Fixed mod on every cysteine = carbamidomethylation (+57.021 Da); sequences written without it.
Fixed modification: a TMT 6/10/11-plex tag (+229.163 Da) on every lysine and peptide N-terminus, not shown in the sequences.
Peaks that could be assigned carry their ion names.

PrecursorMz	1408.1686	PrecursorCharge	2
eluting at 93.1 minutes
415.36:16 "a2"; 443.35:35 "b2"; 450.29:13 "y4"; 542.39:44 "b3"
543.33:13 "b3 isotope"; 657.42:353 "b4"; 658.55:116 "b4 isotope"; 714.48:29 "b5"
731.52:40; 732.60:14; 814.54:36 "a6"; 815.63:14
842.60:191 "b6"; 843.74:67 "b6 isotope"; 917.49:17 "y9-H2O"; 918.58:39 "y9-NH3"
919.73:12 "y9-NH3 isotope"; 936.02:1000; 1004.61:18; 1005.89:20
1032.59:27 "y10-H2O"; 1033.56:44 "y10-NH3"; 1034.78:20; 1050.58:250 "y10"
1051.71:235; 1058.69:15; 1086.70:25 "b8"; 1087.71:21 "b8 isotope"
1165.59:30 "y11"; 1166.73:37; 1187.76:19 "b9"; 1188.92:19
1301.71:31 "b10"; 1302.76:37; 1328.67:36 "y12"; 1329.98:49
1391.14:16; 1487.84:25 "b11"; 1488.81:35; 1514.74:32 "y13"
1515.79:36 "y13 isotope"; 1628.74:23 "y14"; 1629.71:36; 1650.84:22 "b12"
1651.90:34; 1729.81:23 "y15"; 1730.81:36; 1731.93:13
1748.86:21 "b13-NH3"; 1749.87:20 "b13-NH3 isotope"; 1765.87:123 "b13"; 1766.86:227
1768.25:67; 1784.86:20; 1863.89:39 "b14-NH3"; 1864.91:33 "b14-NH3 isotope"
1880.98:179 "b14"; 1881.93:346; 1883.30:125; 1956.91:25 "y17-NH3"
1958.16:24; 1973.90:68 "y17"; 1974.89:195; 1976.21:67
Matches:
- NVVDGQPFTNWYDN[Deamidated]GSNQVAFGR (prob. 98%)
Modified residues: deamidation on N14
Calculated monoisotopic mass: 2814.3201 Da
Intensity explained: 44%
Stretches of unproven order: N1-V2, P7-F8, G15-V19, A20-R23

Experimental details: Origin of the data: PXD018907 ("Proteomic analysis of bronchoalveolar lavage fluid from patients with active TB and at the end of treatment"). Taxon: Homo sapiens. Recorded for this sample: material: bronchoalveolar lavage fluid supernatant; mixed groups: active TB pretreatment and end of treatment in one TMT set; extract: albumin and IgG depleted, C18 StageTip fractionated peptides; fraction: fraction 3. The enzyme used for digestion was trypsin. The measurements used Orbitrap Fusion Lumos as the mass spectrometer and CID for fragmentation. Low-resolution MS/MS; allow 0.5 m/z on fragment masses.